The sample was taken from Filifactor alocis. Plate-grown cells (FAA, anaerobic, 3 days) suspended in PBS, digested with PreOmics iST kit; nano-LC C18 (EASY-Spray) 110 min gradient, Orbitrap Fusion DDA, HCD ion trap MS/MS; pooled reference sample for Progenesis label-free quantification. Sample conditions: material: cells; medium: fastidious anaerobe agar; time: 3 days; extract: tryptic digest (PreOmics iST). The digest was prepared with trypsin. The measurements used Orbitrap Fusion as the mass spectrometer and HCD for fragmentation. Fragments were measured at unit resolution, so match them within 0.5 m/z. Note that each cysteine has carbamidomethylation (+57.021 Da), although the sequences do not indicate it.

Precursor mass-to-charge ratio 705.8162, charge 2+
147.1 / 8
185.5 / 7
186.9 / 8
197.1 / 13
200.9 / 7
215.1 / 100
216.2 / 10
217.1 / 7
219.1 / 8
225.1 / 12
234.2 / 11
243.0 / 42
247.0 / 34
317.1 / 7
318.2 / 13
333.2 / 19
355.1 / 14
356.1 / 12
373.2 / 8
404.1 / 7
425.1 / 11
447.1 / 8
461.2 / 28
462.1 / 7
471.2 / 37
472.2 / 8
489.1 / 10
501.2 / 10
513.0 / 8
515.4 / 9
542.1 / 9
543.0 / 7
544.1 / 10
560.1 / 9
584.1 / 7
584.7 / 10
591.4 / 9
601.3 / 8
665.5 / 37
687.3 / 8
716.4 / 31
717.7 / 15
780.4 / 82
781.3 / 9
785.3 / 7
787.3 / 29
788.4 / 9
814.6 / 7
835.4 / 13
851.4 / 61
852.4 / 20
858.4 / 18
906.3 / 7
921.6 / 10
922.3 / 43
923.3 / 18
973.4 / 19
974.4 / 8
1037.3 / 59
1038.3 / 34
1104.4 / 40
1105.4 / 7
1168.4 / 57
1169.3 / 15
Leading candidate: EIMDAAN(deam)GM(ox)GASVK - secure
Modified residues: deamidation on N7 and oxidation on M9 | Formula: C56H95N15O23S2 | Calculated monoisotopic mass: 1409.6167 Da | Mass error: +0.8 ppm | Share of listed intensity explained: 62% | Cleavages seen: 10 of 13 | Protein match: Small ribosomal subunit protein uS7 (rpsG, D6GR11) | Organism: Filifactor alocis | Observed mass: 1409.618 Da | Order not fixed by the main ion series: E1-I2, G8-M9, S12-V13
Explained peaks: y(1)+ 147.1 | a(2)+ 215.1 | b(2)-H2O+ 225.1 | b(2)+ 243.0 | y(3)+ 333.2 | y(4)+ 404.1 | y(5)+ 461.2 | y(5)+ isotope 462.1 | b(4)-H2O+ 471.2 | b(4)-H2O+ isotope 472.2 | b(4)+ 489.1 | b(5)-H2O+ 542.1 | b(5)+ 560.1 | y(12)++ 584.7 | y(7)+ 665.5 | y(8)+ 780.4 | y(8)+ isotope 781.3 | b(8)-H2O+ 785.3 | y(9)+ 851.4 | y(9)+ isotope 852.4 | y(10)+ 922.3 | y(10)+ isotope 923.3 | y(11)+ 1037.3 | y(11)+ isotope 1038.3 | y(12)+ 1168.4 | y(12)+ isotope 1169.3